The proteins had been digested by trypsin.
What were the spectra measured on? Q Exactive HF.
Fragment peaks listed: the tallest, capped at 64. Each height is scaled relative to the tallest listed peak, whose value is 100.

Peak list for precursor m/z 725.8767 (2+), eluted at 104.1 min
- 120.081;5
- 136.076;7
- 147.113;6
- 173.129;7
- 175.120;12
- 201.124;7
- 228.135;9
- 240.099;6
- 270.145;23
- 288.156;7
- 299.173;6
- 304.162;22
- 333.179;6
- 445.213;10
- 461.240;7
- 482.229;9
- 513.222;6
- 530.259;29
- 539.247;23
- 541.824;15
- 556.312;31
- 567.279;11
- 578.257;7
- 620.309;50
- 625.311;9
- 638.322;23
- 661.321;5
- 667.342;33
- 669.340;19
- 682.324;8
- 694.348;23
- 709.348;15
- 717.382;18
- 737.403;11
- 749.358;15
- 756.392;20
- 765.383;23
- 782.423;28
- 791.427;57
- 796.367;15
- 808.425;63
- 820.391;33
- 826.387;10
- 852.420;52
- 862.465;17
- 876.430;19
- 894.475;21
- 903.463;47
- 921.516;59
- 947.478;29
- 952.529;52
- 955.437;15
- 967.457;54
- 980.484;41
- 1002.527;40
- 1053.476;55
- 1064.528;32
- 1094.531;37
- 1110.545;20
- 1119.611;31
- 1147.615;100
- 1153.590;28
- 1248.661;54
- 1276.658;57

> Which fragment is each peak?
[(147.113, "y1"), (567.279, "y5"), (638.322, "y6"), (808.425, "y8"), (921.516, "y9"), (669.340, "y13++"), (228.135, "b2"), (299.173, "b3"), (620.309, "y6-H2O"), (625.311, "b6-H2O")]

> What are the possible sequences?
- LNAC[Carbamidomethyl]AIGIATMSTK (confident, 99%)

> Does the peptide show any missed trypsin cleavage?
No site was missed.

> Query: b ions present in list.
b2 and b3.

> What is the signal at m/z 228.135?
The m/z 228.135 peak is b2, meaning the first 2 residues (LN), charge 1+.